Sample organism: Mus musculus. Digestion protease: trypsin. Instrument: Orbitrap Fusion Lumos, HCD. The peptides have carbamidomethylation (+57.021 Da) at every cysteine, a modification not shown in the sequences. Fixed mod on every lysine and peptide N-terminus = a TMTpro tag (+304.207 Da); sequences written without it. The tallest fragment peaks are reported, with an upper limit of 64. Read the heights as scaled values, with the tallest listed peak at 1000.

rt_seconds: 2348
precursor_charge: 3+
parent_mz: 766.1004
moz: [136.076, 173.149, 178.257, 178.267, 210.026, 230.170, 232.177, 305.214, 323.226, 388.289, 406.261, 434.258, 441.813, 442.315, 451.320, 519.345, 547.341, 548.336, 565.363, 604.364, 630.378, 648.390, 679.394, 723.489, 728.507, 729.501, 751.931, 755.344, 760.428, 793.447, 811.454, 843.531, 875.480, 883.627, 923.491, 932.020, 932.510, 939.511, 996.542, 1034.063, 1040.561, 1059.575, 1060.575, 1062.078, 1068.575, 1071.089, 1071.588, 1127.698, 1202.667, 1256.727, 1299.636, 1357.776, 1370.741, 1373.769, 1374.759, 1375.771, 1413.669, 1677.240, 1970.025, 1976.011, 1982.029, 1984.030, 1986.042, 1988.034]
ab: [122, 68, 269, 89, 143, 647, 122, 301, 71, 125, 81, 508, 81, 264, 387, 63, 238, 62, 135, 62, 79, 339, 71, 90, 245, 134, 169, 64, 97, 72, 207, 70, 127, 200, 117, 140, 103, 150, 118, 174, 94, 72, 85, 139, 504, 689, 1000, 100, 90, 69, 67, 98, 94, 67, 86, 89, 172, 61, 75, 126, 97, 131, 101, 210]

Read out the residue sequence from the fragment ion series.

With m/z 766.1004 and charge 3+, the precursor has a neutral mass of 2295.279 Da.

The y series goes from the C-terminus, and its starting value is water plus a proton (19.018):
y1 451.320: +432.302 = K(+304.21)
y2 883.627: +432.307 = K(+304.21)
y4 1127.698: +244.071 = a gap that could be D + E, or M(+15.99) + P
y5 1256.727: +129.029 = E
y6 1357.776: +101.049 = T
MH+ - last y ion: 938.51 = a gap, left open

In the b series, reading runs from the N-terminus and begins at a proton (1.007):
b1 434.258: +433.251 = E with the terminal +304.21
b2 547.341: +113.083 = L/I
b3 648.390: +101.049 = T
b4 811.454: +163.064 = Y
b5 939.511: +128.057 = Q
b6 1040.561: +101.050 = T
b? 1413.669: +373.108 = a gap, left open
The last b ion falls 864.61 short of MH+ minus water, which corresponds to tentatively K(+304.21) + K(+304.21)

Reading, N- to C-terminus: ELTYQTE<244.071>KK (unresolved stretches are given as masses). L stands for leucine or isoleucine, which have the same mass.

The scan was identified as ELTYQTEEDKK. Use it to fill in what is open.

The gap of 244.071 is ED, calculated 244.070.
Its calculated mass is 2295.278 Da, and the precursor gives 2295.279.

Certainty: firm
Marked peaks: 136.076 (immonium Y), 305.214 (whole tag), 406.261 (a1), 434.258 (b1), 442.315 (y2++), 451.320 (y1), 519.345 (a2), 547.341 (b2), 630.378 (b3-H2O), 648.390 (b3), 679.394 (y6++), 760.428 (parent-NH3+++), 793.447 (b4-H2O), 811.454 (b4), 875.480 (y9++), 883.627 (y2), 923.491 (b10++), 932.020 (y10++), 939.511 (b5), 1040.561 (b6), 1127.698 (y4), 1256.727 (y5), 1357.776 (y6), 1413.669 (b9)